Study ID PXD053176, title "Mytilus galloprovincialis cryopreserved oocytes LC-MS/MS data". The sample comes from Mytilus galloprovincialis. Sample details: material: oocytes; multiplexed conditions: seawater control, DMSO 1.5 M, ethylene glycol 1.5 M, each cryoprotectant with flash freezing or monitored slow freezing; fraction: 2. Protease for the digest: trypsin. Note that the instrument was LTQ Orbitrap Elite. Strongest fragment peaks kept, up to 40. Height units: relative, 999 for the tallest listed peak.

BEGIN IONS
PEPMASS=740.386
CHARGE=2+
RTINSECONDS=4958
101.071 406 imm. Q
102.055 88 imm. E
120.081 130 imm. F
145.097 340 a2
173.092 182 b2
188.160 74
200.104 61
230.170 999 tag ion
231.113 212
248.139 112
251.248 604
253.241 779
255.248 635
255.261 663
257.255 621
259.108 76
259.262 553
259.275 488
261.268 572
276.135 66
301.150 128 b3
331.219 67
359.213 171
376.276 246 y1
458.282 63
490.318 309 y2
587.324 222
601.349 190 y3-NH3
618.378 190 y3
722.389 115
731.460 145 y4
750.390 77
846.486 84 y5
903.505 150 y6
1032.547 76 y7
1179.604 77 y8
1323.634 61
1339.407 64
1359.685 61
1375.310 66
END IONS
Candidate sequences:
1) TAQFEGDLQNK[TMT6plex] - 99%
Modified residues: a TMT 6/10/11-plex tag on K11
Calculated monoisotopic mass: 1478.7568 Da
Cleavages seen: 9 of 10
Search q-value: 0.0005
Organism: Mytilus galloprovincialis
Order not shown by the fragments: T1-A2